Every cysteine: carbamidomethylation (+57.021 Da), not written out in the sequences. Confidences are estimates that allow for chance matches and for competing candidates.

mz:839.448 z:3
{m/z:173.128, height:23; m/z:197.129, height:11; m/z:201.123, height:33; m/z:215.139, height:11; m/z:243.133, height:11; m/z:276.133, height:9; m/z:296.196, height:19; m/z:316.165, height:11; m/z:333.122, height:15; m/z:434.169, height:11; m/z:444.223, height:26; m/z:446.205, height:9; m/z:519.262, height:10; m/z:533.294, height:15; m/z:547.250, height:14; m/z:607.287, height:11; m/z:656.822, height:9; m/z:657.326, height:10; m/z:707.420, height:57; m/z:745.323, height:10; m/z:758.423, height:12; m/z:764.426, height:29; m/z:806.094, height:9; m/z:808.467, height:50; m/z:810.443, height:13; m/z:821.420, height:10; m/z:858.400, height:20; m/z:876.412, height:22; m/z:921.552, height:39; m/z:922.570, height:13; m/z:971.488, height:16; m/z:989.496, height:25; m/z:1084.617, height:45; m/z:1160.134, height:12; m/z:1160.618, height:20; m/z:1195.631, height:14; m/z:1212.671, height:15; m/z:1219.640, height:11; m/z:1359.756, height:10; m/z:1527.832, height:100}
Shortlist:
1. ISLETGGM(ox)AIPAFQYITPNHIVK - 90%
Mods: oxidation on M8
Molecular formula: C115H182N28O33S
Theoretical neutral mass: 2515.3145 Da
Backbone bonds with an ion: 8 of 22
Measured neutral mass: 2515.322 Da
Order not fixed by the main ion series: I1-S2, L3-A9, P11-F13, P18-K23
Fragment matches: y6 = 707.420, y7 = 808.467, y8 = 921.552, y9 = 1084.617, y10 = 1212.671, y13 = 1527.832, y13²⁺ = 764.426, b2 = 201.123, b9 = 876.412, b10 = 989.496, b3-H2O = 296.196, b9-H2O = 858.400, b10-H2O = 971.488, a2 = 173.128, IT-H2O internal = 197.129, IT internal = 215.139, LE internal = 243.133, FQ internal = 276.133, PAF internal = 316.165, GGM(ox)A internal = 333.122, PAFQ internal = 444.223, PAFQY internal = 607.287

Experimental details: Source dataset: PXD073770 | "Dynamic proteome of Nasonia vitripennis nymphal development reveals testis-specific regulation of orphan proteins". Material from Nasonia vitripennis was analysed. The proteins had been digested by trypsin. Spectrometer: Q Exactive HF.